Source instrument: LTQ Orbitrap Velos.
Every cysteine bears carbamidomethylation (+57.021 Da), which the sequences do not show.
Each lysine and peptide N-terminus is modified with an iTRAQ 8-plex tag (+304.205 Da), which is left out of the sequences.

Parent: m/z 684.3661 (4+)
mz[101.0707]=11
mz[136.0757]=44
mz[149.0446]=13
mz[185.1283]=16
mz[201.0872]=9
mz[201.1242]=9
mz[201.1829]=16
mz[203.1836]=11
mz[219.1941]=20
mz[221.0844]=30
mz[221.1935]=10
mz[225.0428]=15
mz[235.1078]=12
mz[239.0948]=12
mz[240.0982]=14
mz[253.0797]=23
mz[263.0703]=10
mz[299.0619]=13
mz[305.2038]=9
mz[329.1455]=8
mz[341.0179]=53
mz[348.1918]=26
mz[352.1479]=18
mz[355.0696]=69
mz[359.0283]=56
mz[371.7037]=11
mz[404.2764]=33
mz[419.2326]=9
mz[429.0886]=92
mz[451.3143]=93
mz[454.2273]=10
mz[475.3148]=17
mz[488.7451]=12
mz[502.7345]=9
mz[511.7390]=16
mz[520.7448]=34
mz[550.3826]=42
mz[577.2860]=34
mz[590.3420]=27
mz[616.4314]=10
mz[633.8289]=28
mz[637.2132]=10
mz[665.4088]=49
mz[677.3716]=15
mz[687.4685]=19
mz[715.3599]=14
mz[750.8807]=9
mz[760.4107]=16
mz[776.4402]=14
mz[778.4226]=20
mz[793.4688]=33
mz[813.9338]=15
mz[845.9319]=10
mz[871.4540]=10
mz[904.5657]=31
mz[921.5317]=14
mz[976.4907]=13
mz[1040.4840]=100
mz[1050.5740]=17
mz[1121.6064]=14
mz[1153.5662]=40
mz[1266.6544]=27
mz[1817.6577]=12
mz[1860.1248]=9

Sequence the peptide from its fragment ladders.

The 4+ precursor at m/z 684.3661 corresponds to a neutral mass of 2733.435 Da.

The y series is read from the C-terminus and starts from water plus a proton (19.018):
y1 451.3143: +432.2965 = K(+304.21)
y2 550.3826: +99.0683 = V
y3 665.4088: +115.0262 = D
y4 793.4688: +128.0600 = Q
y5 921.5317: +128.0629 = Q
y6 1050.5740: +129.0423 = E
y7 1121.6064: +71.0324 = A
Spacing between the final y ion and MH+: 1612.84 = unidentified residues

Start at 1.007 (a proton) and follow the b series from the N-terminus:
b1 404.2764: +403.2691 = V with the terminal +304.21
b2 475.3148: +71.0384 = A
b3 590.3420: +115.0272 = D
b4 677.3716: +87.0296 = S
b5 778.4226: +101.0510 = T
b7 1040.4840: +262.0614 = a gap, perhaps D + M(+15.99), or M + M
b8 1153.5662: +113.0822 = L/I
b9 1266.6544: +113.0882 = L/I

From b 1266.6544, y 1121.6064 and the neutral mass: 347.19 = unidentified residues

Together the steps give VADST[262.0614 Da]LL[347.19 Da]AEQQDVK, with each open stretch written as its mass. Mass does not tell L from I, so L stands for either.

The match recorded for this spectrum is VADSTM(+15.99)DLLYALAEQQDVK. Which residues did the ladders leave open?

The gap of 262.0614 is M(+15.99)D, calculated 262.062.
The gap of 347.19 is YAL, calculated 347.185.
The peptide's calculated mass is 2733.436 Da.

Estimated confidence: 99%
Explained peaks: 1040.4840 -> b7; 451.3143 -> y1; 665.4088 -> y3; 136.0757 -> imm. Y; 550.3826 -> y2; 1153.5662 -> b8; 793.4688 -> y4; 404.2764 -> b1; 590.3420 -> b3; 1266.6544 -> b9; 348.1918 -> int(LYA); 778.4226 -> b5; 1050.5740 -> y6; 475.3148 -> b2; 760.4107 -> b5-H2O; 185.1283 -> int(AL); 677.3716 -> b4; 921.5317 -> y5; 1121.6064 -> y7; 776.4402 -> y4-NH3; 976.4907 -> b7-CH4SO; 235.1078 -> int(YA); 101.0707 -> imm. Q; 263.0703 -> int(M(+15.99)D); 201.0872 -> int(AE); 419.2326 -> int(YALA); 329.1455 -> int(AEQ)